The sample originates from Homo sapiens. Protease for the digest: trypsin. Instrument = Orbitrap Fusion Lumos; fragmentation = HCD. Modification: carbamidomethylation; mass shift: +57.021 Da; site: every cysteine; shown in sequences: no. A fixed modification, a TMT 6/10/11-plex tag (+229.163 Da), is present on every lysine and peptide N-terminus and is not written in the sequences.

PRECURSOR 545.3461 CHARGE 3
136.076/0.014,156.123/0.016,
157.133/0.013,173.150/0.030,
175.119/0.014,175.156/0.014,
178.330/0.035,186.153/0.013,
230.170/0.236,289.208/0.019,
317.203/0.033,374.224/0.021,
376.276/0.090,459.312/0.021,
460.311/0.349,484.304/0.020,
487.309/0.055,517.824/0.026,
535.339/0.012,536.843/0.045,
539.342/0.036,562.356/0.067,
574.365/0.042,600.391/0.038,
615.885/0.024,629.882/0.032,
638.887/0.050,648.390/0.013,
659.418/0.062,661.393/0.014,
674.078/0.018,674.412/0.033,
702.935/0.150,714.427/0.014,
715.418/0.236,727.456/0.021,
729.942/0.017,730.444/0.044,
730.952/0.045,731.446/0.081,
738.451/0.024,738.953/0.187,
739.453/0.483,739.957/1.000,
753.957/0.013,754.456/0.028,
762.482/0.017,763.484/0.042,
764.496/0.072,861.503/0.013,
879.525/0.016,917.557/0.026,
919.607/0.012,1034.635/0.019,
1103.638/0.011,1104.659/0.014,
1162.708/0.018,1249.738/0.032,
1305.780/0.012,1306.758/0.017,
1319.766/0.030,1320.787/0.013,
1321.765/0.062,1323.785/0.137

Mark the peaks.
376.276: y1, 562.356: y2, 919.607: y3, 460.311: y3^2, 1034.635: y4, 517.824: y4^2, 574.365: y5^2, 659.418: y7^2, 317.203: b1, 374.224: b2, 487.309: b3, 600.391: b4, 715.418: b5, 536.843: b6^2, 629.882: b7^2, 289.208: a1, 459.312: a3, 539.342: p-H2O^3, 230.170: tag ion

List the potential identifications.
{"SGLLDKWK": "99%"}